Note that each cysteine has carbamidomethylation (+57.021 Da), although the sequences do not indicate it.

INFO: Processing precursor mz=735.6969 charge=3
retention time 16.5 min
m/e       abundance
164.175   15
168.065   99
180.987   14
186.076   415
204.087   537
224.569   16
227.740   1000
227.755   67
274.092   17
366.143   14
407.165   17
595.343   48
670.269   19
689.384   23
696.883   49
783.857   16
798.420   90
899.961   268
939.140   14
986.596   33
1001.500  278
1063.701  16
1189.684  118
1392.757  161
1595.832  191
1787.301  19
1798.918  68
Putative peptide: QMFFQMQELPQLWHVSR (low)
Precursor neutral mass: 2204.069 Da
Annotated peaks: 696.883: y11^2+, 899.961: y14^2+, 1392.757: y11, 1798.918: y14

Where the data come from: The protease here was trypsin. For these spectra the fragmentation method was HCD.